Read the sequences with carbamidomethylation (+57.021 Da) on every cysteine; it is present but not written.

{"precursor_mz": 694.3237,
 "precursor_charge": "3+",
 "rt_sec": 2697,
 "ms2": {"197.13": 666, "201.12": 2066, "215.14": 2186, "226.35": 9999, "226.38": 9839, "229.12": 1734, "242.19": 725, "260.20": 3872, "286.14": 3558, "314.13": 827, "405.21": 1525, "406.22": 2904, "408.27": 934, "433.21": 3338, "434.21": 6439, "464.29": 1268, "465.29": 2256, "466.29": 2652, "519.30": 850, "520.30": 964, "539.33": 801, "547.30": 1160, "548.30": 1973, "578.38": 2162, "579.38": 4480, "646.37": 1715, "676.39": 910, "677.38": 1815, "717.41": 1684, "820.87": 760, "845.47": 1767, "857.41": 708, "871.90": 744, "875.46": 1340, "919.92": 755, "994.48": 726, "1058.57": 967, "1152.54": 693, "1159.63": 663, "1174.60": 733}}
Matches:
1) ELPTDMELSAHDDGAPAGVR (highly likely)
Theoretical neutral mass: 2079.9531 Da
Matched intensity: 7%
Cleavages seen: 5 of 19
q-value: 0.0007
Protein: A-kinase anchor protein 13 (AKAP13, Q12802)
Protein's organism: Homo sapiens
Neutral mass: 2079.949 Da
Order taken from the database: E1-L2, P3-T4, D5-L8, S9-A10, D12-R20
Matched peaks:
a2 215.14
y16²⁺ 820.87
y9 857.41
y18²⁺ 919.92
y10 994.48
y12 1152.54

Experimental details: This one is from Homo sapiens. Recorded for this sample: strain: MCF7; material: cells; extract: pan-14-3-3 immunoprecipitation. Protein digestion was performed with trypsin. Spectra were acquired by HCD fragmentation; the instrument was Orbitrap Exploris 480.